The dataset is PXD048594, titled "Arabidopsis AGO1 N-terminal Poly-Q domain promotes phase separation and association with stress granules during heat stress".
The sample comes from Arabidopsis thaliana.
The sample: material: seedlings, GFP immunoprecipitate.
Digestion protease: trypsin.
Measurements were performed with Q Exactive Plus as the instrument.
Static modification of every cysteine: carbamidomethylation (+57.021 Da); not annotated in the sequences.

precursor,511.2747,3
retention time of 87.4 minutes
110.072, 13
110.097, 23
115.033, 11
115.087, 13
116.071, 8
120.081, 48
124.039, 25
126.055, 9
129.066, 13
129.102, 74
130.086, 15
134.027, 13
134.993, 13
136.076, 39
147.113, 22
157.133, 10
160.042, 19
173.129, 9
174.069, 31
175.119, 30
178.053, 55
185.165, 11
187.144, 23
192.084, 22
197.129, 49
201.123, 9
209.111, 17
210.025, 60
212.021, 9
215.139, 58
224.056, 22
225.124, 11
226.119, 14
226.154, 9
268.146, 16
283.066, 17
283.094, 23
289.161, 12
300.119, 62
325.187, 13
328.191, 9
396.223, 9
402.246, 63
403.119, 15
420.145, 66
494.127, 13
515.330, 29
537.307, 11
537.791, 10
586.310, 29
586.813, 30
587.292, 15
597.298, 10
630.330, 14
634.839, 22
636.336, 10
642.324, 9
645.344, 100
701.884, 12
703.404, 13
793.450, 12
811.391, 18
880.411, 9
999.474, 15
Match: EISERVDSTILNR (0.99)
PTMs: none | Calculated monoisotopic mass: 1530.8002 Da | Matched intensity: 26% | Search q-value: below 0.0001 | Precursor neutral mass: 1530.802 Da
Identified fragments: y1 at 175.119, a2 at 215.139, b2-H2O at 225.124, y2 at 289.161, y3 at 402.246, y4 at 515.330, y9++ at 537.307, b5-H2O at 597.298, y11-H2O++ at 636.336, y11++ at 645.344, y12++ at 701.884, y6 at 703.404, b7-H2O at 811.391, b9-H2O at 999.474